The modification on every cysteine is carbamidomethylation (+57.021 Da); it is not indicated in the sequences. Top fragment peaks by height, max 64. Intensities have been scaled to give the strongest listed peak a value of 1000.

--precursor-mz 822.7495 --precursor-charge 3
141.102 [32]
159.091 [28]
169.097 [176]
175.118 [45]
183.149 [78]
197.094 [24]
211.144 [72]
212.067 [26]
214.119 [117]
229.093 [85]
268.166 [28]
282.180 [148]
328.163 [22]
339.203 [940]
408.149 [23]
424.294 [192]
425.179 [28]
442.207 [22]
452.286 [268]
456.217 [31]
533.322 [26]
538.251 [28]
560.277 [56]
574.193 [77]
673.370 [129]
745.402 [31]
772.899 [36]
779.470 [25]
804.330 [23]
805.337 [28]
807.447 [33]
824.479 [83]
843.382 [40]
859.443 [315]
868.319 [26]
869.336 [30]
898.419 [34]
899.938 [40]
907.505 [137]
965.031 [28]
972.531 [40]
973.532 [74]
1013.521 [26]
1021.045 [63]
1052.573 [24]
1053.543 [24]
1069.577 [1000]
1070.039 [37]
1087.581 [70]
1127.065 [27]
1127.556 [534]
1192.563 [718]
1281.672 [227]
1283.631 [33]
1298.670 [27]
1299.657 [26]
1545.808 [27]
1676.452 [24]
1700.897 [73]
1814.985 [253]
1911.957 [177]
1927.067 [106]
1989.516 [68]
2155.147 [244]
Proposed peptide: VNNNLLRPPS[+79.9663]PDPLWLQQER (almost certain, 98%)
Mods: phosphorylation on S10
Explained intensity: 46%
Bond coverage: 13 of 19
Protein's organism: Trichoplusia ni
Residues whose order the peaks leave open: V1-N2, P8-S10, P11-D12, Q17-E19
Ions assigned: 159.091: W immonium, 175.118: y1, 183.149: int. PL-CO, 197.094: b2-NH3, 211.144: int. PL, 214.119: b2, 229.093: int. NN, 328.163: b3, 425.179: b4-NH3, 442.207: b4, 560.277: y4, 574.193: int. PPS[+79.9663]PD, 673.370: y5, 772.899: y13-H3PO4++, 807.447: b7-NH3, 824.479: b7, 859.443: y6, 899.938: y14++, 907.505: y15-H3PO4++, 972.531: y7, 1021.045: y17-H3PO4++, 1052.573: y8-NH3, 1069.577: y8, 1070.039: y17++, 1127.065: y18++, 1281.672: y10, 1700.897: y14-H3PO4, 1911.957: y15, 1927.067: y16-H3PO4, 2155.147: y18-H3PO4

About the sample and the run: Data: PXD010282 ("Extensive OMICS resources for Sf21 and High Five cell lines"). The study covers Spodoptera frugiperda and Trichoplusia ni. The sample: strain: High Five; material: cells; extract: tryptic peptides, high pH reversed-phase prefractionated; method: MaxQuant Andromeda peak list, HCD FTMS. Proteins were cut into peptides with trypsin. Fragment m/z values are singly charged equivalents where a charge could be assigned, and as recorded otherwise.